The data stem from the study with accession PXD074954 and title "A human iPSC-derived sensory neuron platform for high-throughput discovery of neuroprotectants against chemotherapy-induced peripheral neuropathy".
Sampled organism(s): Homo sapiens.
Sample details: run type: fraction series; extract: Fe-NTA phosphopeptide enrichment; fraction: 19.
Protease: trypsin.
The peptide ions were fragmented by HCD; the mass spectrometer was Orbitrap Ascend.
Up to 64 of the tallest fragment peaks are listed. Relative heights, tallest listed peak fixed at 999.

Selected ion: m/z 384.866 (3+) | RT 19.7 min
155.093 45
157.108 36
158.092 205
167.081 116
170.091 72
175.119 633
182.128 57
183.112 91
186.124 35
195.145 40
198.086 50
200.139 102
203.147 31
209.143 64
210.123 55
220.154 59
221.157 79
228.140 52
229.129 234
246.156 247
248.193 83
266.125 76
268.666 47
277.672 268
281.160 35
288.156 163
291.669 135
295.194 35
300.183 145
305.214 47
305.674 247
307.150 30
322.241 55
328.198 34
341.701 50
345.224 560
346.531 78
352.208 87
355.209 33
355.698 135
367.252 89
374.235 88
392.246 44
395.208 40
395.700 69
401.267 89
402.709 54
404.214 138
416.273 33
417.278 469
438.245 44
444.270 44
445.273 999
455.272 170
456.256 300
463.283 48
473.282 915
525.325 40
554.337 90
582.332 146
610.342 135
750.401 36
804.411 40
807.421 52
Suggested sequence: [TMTpro]-S[Phospho]AHQVAR
Posterior probability: 0.99
Modifications: a TMTpro tag on the N-terminus and phosphorylation on S1 | Theoretical neutral mass: 1151.5773 Da | Source protein: Pyruvate kinase PKM (PKM, P14618) | Measured neutral mass: 1151.576 Da | Order taken from the database: S1-A2
Ions assigned:
155.093 45 ?
157.108 36 y1-H2O
158.092 205 y1-NH3
167.081 116 ?
170.091 72 ?
175.119 633 y1
182.128 57 ?
183.112 91 ?
186.124 35 ?
195.145 40 ?
198.086 50 ?
200.139 102 ?
203.147 31 ?
209.143 64 ?
210.123 55 ?
220.154 59 ?
221.157 79 ?
228.140 52 ?
229.129 234 y2-NH3
246.156 247 y2
248.193 83 ?
266.125 76 int. HQ
268.666 47 ?
277.672 268 ?
281.160 35 ?
288.156 163 ?
291.669 135 b3-H3PO4^2
295.194 35 ?
300.183 145 ?
305.214 47 intact tag
305.674 247 y5^2
307.150 30 ?
322.241 55 ?
328.198 34 y3-NH3
341.701 50 ?
345.224 560 y3
346.531 78 ?
352.208 87 precursor-H3PO4^3
355.209 33 ?
355.698 135 b4-H3PO4^2
367.252 89 ?
374.235 88 ?
392.246 44 ?
395.208 40 ?
395.700 69 ?
401.267 89 ?
402.709 54 ?
404.214 138 ?
416.273 33 ?
417.278 469 ?
438.245 44 ?
444.270 44 ?
445.273 999 b2-H3PO4
455.272 170 y4-H2O
456.256 300 y4-NH3
463.283 48 ?
473.282 915 y4
525.325 40 ?
554.337 90 ?
582.332 146 b3-H3PO4
610.342 135 y5
750.401 36 ?
804.411 40 ?
807.421 52 ?